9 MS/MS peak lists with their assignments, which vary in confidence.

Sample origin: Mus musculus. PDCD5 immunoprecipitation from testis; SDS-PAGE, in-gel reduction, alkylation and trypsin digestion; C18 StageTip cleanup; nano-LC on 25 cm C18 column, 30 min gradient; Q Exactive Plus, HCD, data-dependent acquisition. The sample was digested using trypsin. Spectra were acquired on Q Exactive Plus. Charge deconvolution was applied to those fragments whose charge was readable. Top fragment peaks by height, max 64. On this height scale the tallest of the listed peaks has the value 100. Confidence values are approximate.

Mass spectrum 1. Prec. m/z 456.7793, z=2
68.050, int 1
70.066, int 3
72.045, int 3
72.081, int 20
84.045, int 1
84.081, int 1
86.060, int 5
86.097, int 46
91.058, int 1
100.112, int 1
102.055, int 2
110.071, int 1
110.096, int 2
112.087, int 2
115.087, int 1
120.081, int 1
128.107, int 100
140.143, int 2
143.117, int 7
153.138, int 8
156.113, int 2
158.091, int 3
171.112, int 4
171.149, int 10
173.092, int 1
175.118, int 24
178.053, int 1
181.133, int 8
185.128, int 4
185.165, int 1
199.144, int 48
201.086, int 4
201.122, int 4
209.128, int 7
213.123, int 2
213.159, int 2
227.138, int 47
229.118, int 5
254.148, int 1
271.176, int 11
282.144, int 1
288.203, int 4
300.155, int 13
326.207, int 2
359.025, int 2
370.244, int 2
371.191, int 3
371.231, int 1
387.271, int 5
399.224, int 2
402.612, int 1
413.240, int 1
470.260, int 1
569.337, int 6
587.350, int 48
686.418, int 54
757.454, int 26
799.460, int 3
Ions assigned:
immonium V	72.081
immonium E-H2O	84.045
immonium L/I	86.097
immonium E	102.055
immonium R-NH3	112.087
a1	128.107
internal-AV-CO	143.117
y1-NH3	158.091
internal-AV	171.112
internal-EA-CO	173.092
y1	175.118
internal-VL-CO	185.165
a2	199.144
internal-EA	201.086
internal-VE-CO	201.122
b2-H2O	209.128
internal-VL	213.159
b2	227.138
internal-VE	229.118
y2-NH3	271.176
internal-AVE-H2O	282.144
y2	288.203
internal-AVE	300.155
b3	326.207
y3-NH3	370.244
internal-AVEA	371.191
y3	387.271
internal-VEAV	399.224
internal-EAVL	413.240
y5-H2O	569.337
y5	587.350
y6	686.418
y7	757.454
Possible peptides:
1. (ac)-LAVEAVLR (confidence 85%)
2. something else (confidence 15%)
Precursor mass error: +0.0 ppm
Share of listed intensity explained: 88%
Bonds covered: 6 of 7
Stretches of unproven order: E4-A5

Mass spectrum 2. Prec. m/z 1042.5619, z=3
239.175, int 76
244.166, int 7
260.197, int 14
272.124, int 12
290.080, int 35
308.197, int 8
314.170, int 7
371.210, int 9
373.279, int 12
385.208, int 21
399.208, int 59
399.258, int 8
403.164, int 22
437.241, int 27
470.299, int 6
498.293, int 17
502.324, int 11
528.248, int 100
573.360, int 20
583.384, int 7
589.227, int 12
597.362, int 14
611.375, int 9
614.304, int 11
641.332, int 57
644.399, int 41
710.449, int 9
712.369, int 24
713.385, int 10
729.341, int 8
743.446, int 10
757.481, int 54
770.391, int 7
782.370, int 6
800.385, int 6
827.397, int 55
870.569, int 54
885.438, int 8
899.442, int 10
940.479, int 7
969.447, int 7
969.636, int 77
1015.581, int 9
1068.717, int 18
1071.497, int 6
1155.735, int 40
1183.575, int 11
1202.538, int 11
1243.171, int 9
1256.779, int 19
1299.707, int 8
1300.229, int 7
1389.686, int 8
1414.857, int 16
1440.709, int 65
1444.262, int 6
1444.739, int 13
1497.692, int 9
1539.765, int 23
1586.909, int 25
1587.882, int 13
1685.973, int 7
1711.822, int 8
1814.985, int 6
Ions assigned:
b2	239.175
y2	260.197
internal-VGD	272.124
internal-C(cam)E	290.080
internal-ELA	314.170
a3	371.210
y3	373.279
internal-IAAE	385.208
b3	399.208
internal-SVVI	399.258
internal-LC(cam)E	403.164
y4	502.324
b4	528.248
y5	573.360
b5	641.332
y6	644.399
b6	712.369
y7	757.481
b13 2+	770.391
b7	827.397
y8	870.569
b8	940.479
y9	969.636
y10	1068.717
y11	1155.735
b10	1183.575
y24 2+	1243.171
y12	1256.779
y25 2+	1299.707
y14	1414.857
b12	1440.709
y27 2+	1444.262
b13	1539.765
y16	1586.909
y17	1685.973
b15	1711.822
Possible peptides:
1. (+26)-VLC(cam)ELADLQDKEVGDGTTSVVIIAAELLK (confidence 90%)
Precursor mass error: +2.0 ppm
Share of listed intensity explained: 79%
Bonds covered: 22 of 28
Stretches of unproven order: V1-L2, Q9-D10, K11-E12, G14-D15, G16-T17, L28-K29

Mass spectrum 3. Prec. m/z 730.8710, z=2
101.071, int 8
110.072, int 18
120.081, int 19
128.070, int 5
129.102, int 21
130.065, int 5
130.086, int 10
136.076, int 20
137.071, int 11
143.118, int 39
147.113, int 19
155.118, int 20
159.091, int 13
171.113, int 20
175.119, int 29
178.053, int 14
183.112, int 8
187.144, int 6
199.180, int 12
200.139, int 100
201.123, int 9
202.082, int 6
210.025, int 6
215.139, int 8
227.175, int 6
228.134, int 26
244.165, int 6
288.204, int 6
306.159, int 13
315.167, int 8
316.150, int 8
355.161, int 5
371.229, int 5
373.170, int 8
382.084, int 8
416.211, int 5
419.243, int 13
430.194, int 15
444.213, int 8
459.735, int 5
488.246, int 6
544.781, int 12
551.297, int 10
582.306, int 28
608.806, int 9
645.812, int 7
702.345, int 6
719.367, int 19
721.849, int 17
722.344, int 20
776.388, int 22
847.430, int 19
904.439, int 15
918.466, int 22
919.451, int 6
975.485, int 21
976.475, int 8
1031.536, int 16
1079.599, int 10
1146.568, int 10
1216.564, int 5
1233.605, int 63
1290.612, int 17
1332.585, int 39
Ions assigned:
immonium Q	101.071
immonium H	110.072
immonium Y	136.076
y1	175.119
internal-IS-H2O	183.112
a2	200.139
internal-IS	201.123
b2	228.134
y2	306.159
b3	315.167
internal-ISD	316.150
y3	419.243
b4	430.194
y7 2+	459.735
y4	582.306
y5-NH3	702.345
y5	719.367
y6	847.430
y7	918.466
y8	1031.536
y9	1146.568
y10-NH3	1216.564
y10	1233.605
Possible peptides:
1. (cam)-GISDLAQHYLMR (confidence 60%)
2. something else (confidence 40%)

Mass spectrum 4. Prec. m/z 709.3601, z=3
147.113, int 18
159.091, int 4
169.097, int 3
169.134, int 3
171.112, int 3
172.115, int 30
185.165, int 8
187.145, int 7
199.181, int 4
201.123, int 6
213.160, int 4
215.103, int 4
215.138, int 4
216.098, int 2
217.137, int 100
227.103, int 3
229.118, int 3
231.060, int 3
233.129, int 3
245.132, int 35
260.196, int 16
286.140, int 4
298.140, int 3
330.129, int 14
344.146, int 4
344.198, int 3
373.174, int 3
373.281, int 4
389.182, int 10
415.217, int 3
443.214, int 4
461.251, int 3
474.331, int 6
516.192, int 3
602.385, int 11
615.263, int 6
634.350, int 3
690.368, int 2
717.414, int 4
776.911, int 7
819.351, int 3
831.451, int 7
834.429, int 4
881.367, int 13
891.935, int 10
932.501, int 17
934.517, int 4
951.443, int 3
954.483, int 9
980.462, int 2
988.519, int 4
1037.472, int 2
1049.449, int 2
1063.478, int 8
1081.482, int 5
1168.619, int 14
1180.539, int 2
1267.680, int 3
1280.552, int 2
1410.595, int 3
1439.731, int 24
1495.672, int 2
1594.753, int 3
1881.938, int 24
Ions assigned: no ion series assigned
Possible peptides: no reliable match

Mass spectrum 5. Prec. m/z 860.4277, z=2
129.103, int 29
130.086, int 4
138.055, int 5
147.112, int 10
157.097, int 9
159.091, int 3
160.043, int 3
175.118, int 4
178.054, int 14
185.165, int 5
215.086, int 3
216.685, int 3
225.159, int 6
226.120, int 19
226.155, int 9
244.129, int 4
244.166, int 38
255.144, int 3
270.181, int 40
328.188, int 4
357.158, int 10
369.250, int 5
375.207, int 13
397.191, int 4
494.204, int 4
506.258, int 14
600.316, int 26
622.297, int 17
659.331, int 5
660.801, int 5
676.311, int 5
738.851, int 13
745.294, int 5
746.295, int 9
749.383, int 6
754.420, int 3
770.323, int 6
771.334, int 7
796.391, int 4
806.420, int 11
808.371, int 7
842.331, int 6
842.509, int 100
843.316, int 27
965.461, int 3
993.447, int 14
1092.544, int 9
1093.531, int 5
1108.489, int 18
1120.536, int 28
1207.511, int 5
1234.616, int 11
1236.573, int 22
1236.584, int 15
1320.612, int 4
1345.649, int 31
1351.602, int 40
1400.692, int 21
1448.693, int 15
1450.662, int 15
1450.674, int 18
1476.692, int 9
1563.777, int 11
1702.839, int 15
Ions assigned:
a2	129.103
y1-NH3	130.086
y1	147.112
b2	157.097
internal-PQ	226.120
y2-H2O	226.155
internal-DK	244.129
y2	244.166
b3	270.181
internal-IVD	328.188
internal-PQM	357.158
b4	369.250
y3	375.207
y5	600.316
y11 2+	676.311
b13 2+	738.851
b7	749.383
b9-H2O	965.461
a10	1092.544
y9	1108.489
b10	1120.536
y10	1236.584
b12	1345.649
y11	1351.602
a13	1448.693
y12	1450.674
b13	1476.692
y13	1563.777
Possible peptides:
1. GVIVDKDFSHPQMPK with a sodium ion in place of a proton (+21.982 Da) (unlocalised) (confidence 90%)

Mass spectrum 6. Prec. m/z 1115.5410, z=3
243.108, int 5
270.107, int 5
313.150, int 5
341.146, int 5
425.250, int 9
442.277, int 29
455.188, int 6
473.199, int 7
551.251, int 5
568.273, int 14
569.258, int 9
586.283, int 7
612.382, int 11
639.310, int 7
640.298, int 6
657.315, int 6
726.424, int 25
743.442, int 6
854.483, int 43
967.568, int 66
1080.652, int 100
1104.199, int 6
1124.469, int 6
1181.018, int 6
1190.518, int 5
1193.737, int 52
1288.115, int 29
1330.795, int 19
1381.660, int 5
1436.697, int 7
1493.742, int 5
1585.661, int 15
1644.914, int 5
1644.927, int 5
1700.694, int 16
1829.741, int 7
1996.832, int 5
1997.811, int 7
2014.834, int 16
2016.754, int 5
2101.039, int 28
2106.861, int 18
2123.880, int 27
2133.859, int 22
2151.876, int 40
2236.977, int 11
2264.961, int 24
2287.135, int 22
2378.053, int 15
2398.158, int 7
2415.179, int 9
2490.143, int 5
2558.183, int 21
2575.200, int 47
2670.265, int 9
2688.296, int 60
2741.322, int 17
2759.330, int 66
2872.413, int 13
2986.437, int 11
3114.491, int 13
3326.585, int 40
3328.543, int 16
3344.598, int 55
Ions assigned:
internal-QN	243.108
b3-H2O	270.107
b4-H2O	341.146
y4-NH3	425.250
y4	442.277
b5-H2O	455.188
b5	473.199
b6-H2O	568.273
b6-NH3	569.258
b6	586.283
y6	612.382
b7-H2O	639.310
b7-NH3	640.298
b7	657.315
y7	726.424
y8	854.483
y9	967.568
y10	1080.652
b20-NH3 2+	1124.469
b21-NH3 2+	1181.018
y11	1193.737
y22 2+	1288.115
y12	1330.795
y26 2+	1493.742
b14	1585.661
y15	1644.914
b15	1700.694
b16	1829.741
b18	2014.834
y19	2101.039
a19	2123.880
b19-H2O	2133.859
b19	2151.876
a20	2236.977
b20	2264.961
y20	2287.135
b21	2378.053
y21-NH3	2398.158
y21	2415.179
y22-NH3	2558.183
y22	2575.200
y23-H2O	2670.265
y23	2688.296
y24-H2O	2741.322
y24	2759.330
y25	2872.413
y26	2986.437
y28	3114.491
prec	3344.598
Possible peptides:
1. ETGANLAIC(cam)QWGFDDEANHLLLQNGLPAVR, carrying a sodium ion in place of a proton (+21.982 Da) at an undetermined site (confidence 90%)

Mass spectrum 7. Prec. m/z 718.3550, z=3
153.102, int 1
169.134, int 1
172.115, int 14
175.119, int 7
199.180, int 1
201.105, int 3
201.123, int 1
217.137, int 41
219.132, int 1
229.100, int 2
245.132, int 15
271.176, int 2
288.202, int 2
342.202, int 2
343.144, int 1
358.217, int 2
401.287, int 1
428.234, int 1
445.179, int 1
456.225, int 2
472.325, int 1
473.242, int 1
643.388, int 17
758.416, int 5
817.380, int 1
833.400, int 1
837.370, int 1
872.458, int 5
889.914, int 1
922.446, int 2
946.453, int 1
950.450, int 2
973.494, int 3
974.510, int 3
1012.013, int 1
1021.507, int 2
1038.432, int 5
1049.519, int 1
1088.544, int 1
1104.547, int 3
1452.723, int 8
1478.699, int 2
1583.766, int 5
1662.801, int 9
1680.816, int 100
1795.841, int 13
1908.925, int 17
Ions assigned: no ion series assigned
Possible peptides: not identified

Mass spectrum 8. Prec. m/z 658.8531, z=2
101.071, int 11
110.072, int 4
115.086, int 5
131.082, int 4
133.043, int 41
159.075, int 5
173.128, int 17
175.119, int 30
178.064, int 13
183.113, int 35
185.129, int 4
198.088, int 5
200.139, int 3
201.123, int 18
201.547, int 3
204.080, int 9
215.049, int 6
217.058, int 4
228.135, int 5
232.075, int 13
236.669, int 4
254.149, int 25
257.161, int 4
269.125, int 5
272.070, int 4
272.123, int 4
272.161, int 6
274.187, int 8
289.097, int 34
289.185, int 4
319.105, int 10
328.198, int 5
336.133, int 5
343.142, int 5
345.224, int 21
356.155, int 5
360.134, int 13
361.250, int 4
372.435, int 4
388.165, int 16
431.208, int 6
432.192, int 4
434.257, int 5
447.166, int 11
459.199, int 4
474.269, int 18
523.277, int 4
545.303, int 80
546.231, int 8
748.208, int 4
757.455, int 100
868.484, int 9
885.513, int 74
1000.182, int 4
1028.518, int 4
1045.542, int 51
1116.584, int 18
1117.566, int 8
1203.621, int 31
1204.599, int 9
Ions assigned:
immonium Q	101.071
internal-SA-CO	131.082
immonium C(cam)	133.043
internal-SA	159.075
a2	173.128
y1	175.119
b2-H2O	183.113
internal-IA	185.129
internal-QV-CO	200.139
b2	201.123
internal-AC(cam)-CO	204.080
internal-QV	228.135
internal-AC(cam)	232.075
b3-H2O	254.149
y2-NH3	257.161
internal-AEA	272.123
b3	272.161
y2	274.187
internal-C(cam)Q	289.097
internal-SAC(cam)	319.105
y3-NH3	328.198
y3	345.224
internal-AC(cam)Q	360.134
internal-C(cam)QV	388.165
b4	432.192
y8-H2O 2+	434.257
internal-SAC(cam)Q	447.166
internal-AC(cam)QV	459.199
y4	474.269
y9 2+	523.277
y5	545.303
y7	757.455
y8-NH3	868.484
y8	885.513
y9-NH3	1028.518
y9	1045.542
y10	1116.584
y11	1203.621
Possible peptides:
1. ISAC(cam)QVIAEAVR (confidence 99%)
Precursor mass error: -0.1 ppm
Share of listed intensity explained: 86%
Bonds covered: 10 of 11
Stretches of unproven order: V6-I7

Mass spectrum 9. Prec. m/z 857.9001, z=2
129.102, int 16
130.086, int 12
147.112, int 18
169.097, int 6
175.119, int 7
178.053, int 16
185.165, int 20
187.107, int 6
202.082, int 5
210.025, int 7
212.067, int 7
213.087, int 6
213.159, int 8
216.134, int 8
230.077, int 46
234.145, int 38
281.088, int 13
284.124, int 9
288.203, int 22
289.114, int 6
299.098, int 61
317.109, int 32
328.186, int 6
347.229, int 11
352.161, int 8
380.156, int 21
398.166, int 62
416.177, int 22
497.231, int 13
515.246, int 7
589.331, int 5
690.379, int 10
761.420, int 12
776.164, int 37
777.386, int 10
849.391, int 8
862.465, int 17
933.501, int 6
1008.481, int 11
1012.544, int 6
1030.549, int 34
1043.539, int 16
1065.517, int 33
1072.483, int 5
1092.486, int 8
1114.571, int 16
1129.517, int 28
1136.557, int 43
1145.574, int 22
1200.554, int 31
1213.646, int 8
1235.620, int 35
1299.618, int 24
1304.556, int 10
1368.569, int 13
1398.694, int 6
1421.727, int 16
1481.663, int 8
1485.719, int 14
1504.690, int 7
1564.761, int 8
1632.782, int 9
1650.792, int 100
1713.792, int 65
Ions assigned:
y1-H2O	129.102
y1-NH3	130.086
y1	147.112
internal-SV-H2O	169.097
internal-SV	187.107
a2	202.082
b2-H2O	212.067
y2-H2O	216.134
b2	230.077
y2	234.145
a3	289.114
b3-H2O	299.098
b3	317.109
y3	347.229
b4-H2O	398.166
b4	416.177
b5-H2O	497.231
b5	515.246
prec-NH3 2+	849.391
y11-CH4SO	1065.517
b12	1092.486
y11	1129.517
y12-CH4SO	1136.557
y12	1200.554
y13-CH4SO	1235.620
y13	1299.618
b14	1368.569
y14	1398.694
y15-CH4SO	1421.727
b15	1481.663
y15	1485.719
b16-CH4SO	1504.690
Possible peptides:
1. NDSVVAGGGAIEM(ox)ELSK plus a sodium ion in place of a proton (+21.982 Da), site not determined (confidence 90%)